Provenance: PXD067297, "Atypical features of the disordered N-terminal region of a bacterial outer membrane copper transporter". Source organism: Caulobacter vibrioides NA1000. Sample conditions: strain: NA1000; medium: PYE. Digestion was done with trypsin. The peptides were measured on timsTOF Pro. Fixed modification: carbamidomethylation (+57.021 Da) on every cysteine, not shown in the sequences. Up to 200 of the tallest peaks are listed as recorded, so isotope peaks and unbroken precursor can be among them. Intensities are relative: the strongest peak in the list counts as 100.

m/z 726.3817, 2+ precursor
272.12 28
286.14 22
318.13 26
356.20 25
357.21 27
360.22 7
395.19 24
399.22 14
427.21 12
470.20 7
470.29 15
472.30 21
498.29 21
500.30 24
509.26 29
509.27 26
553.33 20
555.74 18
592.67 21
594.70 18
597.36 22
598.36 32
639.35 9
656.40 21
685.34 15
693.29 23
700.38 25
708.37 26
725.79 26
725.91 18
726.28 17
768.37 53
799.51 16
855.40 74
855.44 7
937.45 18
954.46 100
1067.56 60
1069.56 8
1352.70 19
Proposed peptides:
1. VGDLLVSCVGTFGK | 99%
Elemental formula: C64H106N16O20S; Theoretical neutral mass: 1450.7490 Da; Share of listed intensity explained: 46%; Cleavages seen: 7 of 13; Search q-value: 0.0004; From protein: Type I restriction-modification system specificity subunit (CCNA_00657, A0A0H3C7H7); Protein positions: 307-320; Organism: Caulobacter vibrioides; Peptide ends: one end was not made by the enzyme; Residues whose order the peaks leave open: G2-D3, C8-V9, G10-K14
Labelled peaks: y5 509.27, y7 768.37, y8 855.40, y9 954.46, y10 1067.56, y13 1352.70, b3 272.12, b5 498.29, b6 597.36, y9-NH3 937.45, internal-GDL 286.14, internal-GDLL 399.22